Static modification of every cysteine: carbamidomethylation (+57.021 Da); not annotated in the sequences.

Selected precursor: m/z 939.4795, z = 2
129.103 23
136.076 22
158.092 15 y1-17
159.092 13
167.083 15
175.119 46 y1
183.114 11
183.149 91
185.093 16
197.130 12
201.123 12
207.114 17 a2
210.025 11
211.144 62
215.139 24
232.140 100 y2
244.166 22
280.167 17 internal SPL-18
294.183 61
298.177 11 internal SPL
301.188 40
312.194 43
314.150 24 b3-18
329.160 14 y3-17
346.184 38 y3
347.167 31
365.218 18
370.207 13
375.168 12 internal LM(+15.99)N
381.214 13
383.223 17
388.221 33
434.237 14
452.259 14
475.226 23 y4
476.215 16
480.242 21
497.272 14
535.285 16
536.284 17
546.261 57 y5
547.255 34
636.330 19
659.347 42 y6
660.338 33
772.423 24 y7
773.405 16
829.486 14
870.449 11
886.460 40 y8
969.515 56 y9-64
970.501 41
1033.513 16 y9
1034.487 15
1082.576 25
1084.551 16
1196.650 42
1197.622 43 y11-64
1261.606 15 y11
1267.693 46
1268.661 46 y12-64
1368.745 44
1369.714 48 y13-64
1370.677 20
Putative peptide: FSPLTAN(+0.98)LM(+15.99)NLLAENGR, probability 0.75 / FSPLTANLM(+15.99)NLLAENGR via the M+1 peak, probability 0.15 / FSPLTANLM(+15.99)N(+0.98)LLAENGR, probability 0.05
Protein: ATP synthase peripheral stalk subunit OSCP, mitochondrial (Atp5po, Q9DB20) | Protein positions: 101-117 | Organism: Mus musculus

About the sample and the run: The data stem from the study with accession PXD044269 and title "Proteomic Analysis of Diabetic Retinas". Species: Mus musculus. Sample conditions: strain: C57BL/6J; material: retina; extract: global proteome (no glycan enrichment). Proteolysis was carried out with trypsin. MS instrument: LTQ Orbitrap Velos | fragmentation: HCD.